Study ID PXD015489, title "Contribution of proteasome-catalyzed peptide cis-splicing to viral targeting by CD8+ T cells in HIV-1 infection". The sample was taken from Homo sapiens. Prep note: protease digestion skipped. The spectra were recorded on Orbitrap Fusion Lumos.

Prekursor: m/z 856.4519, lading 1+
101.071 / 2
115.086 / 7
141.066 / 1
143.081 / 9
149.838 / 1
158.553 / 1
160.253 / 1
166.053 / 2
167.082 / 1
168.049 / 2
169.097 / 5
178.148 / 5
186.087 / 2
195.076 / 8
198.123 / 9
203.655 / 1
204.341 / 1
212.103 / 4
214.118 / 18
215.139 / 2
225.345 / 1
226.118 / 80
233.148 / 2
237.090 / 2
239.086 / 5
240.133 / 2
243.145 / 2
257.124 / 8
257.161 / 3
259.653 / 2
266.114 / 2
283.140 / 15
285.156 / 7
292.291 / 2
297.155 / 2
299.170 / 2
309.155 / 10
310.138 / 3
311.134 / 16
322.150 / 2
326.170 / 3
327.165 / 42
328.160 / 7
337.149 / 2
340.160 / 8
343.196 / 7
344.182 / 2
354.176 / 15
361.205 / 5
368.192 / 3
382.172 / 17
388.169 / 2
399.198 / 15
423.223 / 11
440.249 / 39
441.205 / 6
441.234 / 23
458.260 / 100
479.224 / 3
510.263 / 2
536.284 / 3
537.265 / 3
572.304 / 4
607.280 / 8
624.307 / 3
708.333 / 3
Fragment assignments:
* 458.260 = y4+
* 226.118 = internal PQ
* 327.165 = internal PQT
* 440.249 = y4-H2O+
* 441.234 = y4-NH3+
* 214.118 = b3+
* 382.172 = b5-NH3+
* 399.198 = b5+
* 354.176 = internal AANP
* 283.140 = internal ANP
* 309.155 = internal PQT-H2O
* 143.081 = b2+
* 198.123 = internal PQ-CO
* 257.124 = internal AAN
* 340.160 = internal NPQ
* 607.280 = b7-NH3+
* 115.086 = a2+
* 285.156 = b4+
* 343.196 = y3-H2O+
* 328.160 = internal AAAN
* 441.205 = internal NPQT
* 361.205 = y3+
* 212.103 = internal NP
* 572.304 = y5+
* 708.333 = b8-NH3+
* 624.307 = b7+
* 479.224 = b6-NH3+
* 257.161 = a4+
* 215.139 = y2-H2O+
* 186.087 = internal AN
* 233.148 = y2+
* 101.071 = imm(Q)
Sequence: AAAANPQTL
How sure: 0.99
Modified residues: none
Chemical formula: C36H61N11O13
Calculated mass: 855.4450 Da
Share of listed intensity explained: 82%
Bond coverage: 6 of 8
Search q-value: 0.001
Source protein: Probable JmjC domain-containing histone demethylation protein 2C (JMJD1C, Q15652)
Residues: 1128-1136
Species: Homo sapiens
Precursor neutral mass: 855.445 Da
Stretches of unproven order: T8-L9